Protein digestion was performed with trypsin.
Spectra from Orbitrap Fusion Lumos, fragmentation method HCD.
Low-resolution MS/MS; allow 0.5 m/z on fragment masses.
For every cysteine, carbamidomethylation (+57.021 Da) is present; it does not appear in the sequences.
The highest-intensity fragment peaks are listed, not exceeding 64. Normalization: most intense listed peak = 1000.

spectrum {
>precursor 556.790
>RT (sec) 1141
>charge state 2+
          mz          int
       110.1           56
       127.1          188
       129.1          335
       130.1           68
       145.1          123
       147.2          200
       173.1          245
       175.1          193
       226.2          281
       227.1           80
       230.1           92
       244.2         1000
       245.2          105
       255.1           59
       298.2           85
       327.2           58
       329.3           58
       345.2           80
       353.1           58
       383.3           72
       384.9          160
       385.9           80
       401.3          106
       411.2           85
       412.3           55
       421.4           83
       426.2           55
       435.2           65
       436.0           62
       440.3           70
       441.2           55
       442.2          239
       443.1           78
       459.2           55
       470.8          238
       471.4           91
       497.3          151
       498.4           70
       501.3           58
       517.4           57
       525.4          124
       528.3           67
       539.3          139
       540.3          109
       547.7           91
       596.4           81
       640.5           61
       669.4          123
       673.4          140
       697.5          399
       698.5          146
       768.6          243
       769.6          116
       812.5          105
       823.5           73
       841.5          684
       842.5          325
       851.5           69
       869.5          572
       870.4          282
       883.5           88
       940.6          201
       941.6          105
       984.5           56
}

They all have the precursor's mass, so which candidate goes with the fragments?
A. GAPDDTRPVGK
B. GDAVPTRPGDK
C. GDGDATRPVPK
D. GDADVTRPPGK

Option C.

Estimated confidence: 99%
Labelled peaks: 129.1 y(1)-H2O; 145.1 a(2); 147.2 y(1); 173.1 b(2); 226.2 y(2)-H2O; 230.1 b(3); 244.2 y(2); 327.2 b(4)-H2O; 345.2 b(4); 384.9 y(7)²⁺; 440.3 y(4); 442.2 y(8)²⁺; 470.8 y(9)²⁺; 517.4 b(6); 528.3 y(10)²⁺; 596.4 y(5); 673.4 b(7); 697.5 y(6); 698.5 y(6) 13C; 768.6 y(7); 769.6 y(7) 13C; 841.5 a(9); 851.5 b(9)-H2O; 869.5 b(9); 870.4 b(9) 13C; 883.5 y(8); 940.6 y(9); 941.6 y(9) 13C